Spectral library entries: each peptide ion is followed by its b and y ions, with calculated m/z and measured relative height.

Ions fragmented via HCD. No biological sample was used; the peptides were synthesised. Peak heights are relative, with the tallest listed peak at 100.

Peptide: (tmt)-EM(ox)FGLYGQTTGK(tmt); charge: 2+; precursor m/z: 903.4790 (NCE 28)
m/z=359.213 | intensity=55.0 | annotation=b1
m/z=376.276 | intensity=56.0 | annotation=y1
m/z=433.297 | intensity=56.0 | annotation=y2
m/z=506.248 | intensity=34.0 | annotation=b2
m/z=534.345 | intensity=45.0 | annotation=y3
m/z=635.393 | intensity=45.0 | annotation=y4
m/z=653.317 | intensity=27.0 | annotation=b3
m/z=710.338 | intensity=16.0 | annotation=b4
m/z=763.451 | intensity=18.0 | annotation=y5
m/z=820.473 | intensity=100.0 | annotation=y6
m/z=823.422 | intensity=67.0 | annotation=b5
m/z=983.536 | intensity=94.0 | annotation=y7
m/z=986.485 | intensity=35.0 | annotation=b6
m/z=1096.620 | intensity=16.0 | annotation=y8
m/z=1153.641 | intensity=49.0 | annotation=y9
m/z=1171.566 | intensity=15.0 | annotation=b8
m/z=1272.613 | intensity=14.0 | annotation=b9
m/z=1300.710 | intensity=43.0 | annotation=y10
m/z=1447.745 | intensity=17.0 | annotation=y11

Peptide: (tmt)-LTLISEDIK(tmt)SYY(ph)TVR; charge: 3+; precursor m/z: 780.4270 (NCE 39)
m/z=175.119 | intensity=100.0 | annotation=y1
m/z=274.187 | intensity=12.0 | annotation=y2
m/z=343.254 | intensity=82.0 | annotation=b1
m/z=375.235 | intensity=9.0 | annotation=y3
m/z=444.302 | intensity=43.0 | annotation=b2
m/z=557.386 | intensity=46.0 | annotation=b3
m/z=613.313 | intensity=9.0 | annotation=y7^2
m/z=618.265 | intensity=5.0 | annotation=y4
m/z=669.855 | intensity=71.0 | annotation=y8^2
m/z=670.470 | intensity=29.0 | annotation=b4
m/z=727.368 | intensity=9.0 | annotation=y9^2
m/z=736.460 | intensity=25.0 | annotation=b9^2
m/z=757.502 | intensity=10.0 | annotation=b5
m/z=779.976 | intensity=31.0 | annotation=b10^2
m/z=781.328 | intensity=5.0 | annotation=y5
m/z=791.889 | intensity=2.0 | annotation=y10^2
m/z=835.405 | intensity=8.0 | annotation=y11^2
m/z=861.508 | intensity=7.0 | annotation=b11^2
m/z=868.360 | intensity=16.0 | annotation=y6
m/z=886.545 | intensity=5.0 | annotation=b6
m/z=891.947 | intensity=6.0 | annotation=y12^2
m/z=948.490 | intensity=4.0 | annotation=y13^2
m/z=983.023 | intensity=4.0 | annotation=b12^2
m/z=999.013 | intensity=12.0 | annotation=y14^2
m/z=1001.572 | intensity=29.0 | annotation=b7
m/z=1033.547 | intensity=5.0 | annotation=b13^2
m/z=1083.081 | intensity=10.0 | annotation=b14^2
m/z=1114.656 | intensity=3.0 | annotation=b8
m/z=1225.618 | intensity=2.0 | annotation=y7

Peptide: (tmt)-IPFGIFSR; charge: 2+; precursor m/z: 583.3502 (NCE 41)
m/z=175.119 | intensity=33.0 | annotation=y1
m/z=262.151 | intensity=6.0 | annotation=y2
m/z=343.254 | intensity=64.0 | annotation=b1
m/z=409.219 | intensity=6.0 | annotation=y3
m/z=412.227 | intensity=1.0 | annotation=y7^2
m/z=440.307 | intensity=2.0 | annotation=b2
m/z=522.303 | intensity=2.0 | annotation=y4
m/z=579.325 | intensity=10.0 | annotation=y5
m/z=587.375 | intensity=4.0 | annotation=b3
m/z=644.397 | intensity=31.0 | annotation=b4
m/z=726.393 | intensity=10.0 | annotation=y6
m/z=757.481 | intensity=13.0 | annotation=b5
m/z=823.446 | intensity=100.0 | annotation=y7
m/z=904.549 | intensity=3.0 | annotation=b6

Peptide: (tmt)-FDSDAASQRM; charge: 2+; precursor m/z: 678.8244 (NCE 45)
m/z=150.058 | intensity=7.0 | annotation=y1
m/z=306.159 | intensity=10.0 | annotation=y2
m/z=377.239 | intensity=14.0 | annotation=b1
m/z=434.218 | intensity=6.0 | annotation=y3
m/z=492.266 | intensity=38.0 | annotation=b2
m/z=521.250 | intensity=4.0 | annotation=y4
m/z=579.298 | intensity=8.0 | annotation=b3
m/z=592.287 | intensity=3.0 | annotation=y5
m/z=604.299 | intensity=2.0 | annotation=b9^2
m/z=663.324 | intensity=41.0 | annotation=y6
m/z=694.325 | intensity=100.0 | annotation=b4
m/z=765.362 | intensity=43.0 | annotation=b5
m/z=778.351 | intensity=4.0 | annotation=y7
m/z=836.399 | intensity=16.0 | annotation=b6
m/z=865.383 | intensity=14.0 | annotation=y8
m/z=923.431 | intensity=3.0 | annotation=b7
m/z=980.410 | intensity=4.0 | annotation=y9

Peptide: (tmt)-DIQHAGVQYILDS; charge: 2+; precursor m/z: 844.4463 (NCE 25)
m/z=334.161 | intensity=3.0 | annotation=y3
m/z=345.197 | intensity=1.0 | annotation=b1
m/z=426.232 | intensity=2.0 | annotation=b6^2
m/z=458.281 | intensity=1.0 | annotation=b2
m/z=475.766 | intensity=7.0 | annotation=b7^2
m/z=539.796 | intensity=39.0 | annotation=b8^2
m/z=586.340 | intensity=4.0 | annotation=b3
m/z=610.308 | intensity=3.0 | annotation=y5
m/z=621.327 | intensity=91.0 | annotation=b9^2
m/z=677.869 | intensity=100.0 | annotation=b10^2
m/z=723.399 | intensity=8.0 | annotation=b4
m/z=734.411 | intensity=48.0 | annotation=b11^2
m/z=738.367 | intensity=4.0 | annotation=y6
m/z=791.925 | intensity=66.0 | annotation=b12^2
m/z=794.436 | intensity=9.0 | annotation=b5
m/z=851.457 | intensity=1.0 | annotation=b6
m/z=950.526 | intensity=9.0 | annotation=b7
m/z=1078.584 | intensity=5.0 | annotation=b8
m/z=1102.553 | intensity=1.0 | annotation=y10
m/z=1241.648 | intensity=2.0 | annotation=b9

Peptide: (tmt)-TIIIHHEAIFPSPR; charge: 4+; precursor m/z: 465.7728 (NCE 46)
m/z=175.119 | intensity=39.0 | annotation=y1
m/z=228.632 | intensity=11.0 | annotation=y4^2
m/z=272.172 | intensity=30.0 | annotation=y2
m/z=331.218 | intensity=26.0 | annotation=b1
m/z=359.204 | intensity=29.0 | annotation=y3
m/z=404.268 | intensity=12.0 | annotation=b5^2
m/z=444.302 | intensity=57.0 | annotation=b2
m/z=456.257 | intensity=86.0 | annotation=y4
m/z=472.798 | intensity=15.0 | annotation=b6^2
m/z=537.319 | intensity=26.0 | annotation=b7^2
m/z=557.386 | intensity=97.0 | annotation=b3
m/z=572.837 | intensity=9.0 | annotation=b8^2
m/z=603.325 | intensity=7.0 | annotation=y5
m/z=670.470 | intensity=100.0 | annotation=b4
m/z=807.529 | intensity=60.0 | annotation=b5
m/z=916.489 | intensity=1.0 | annotation=y8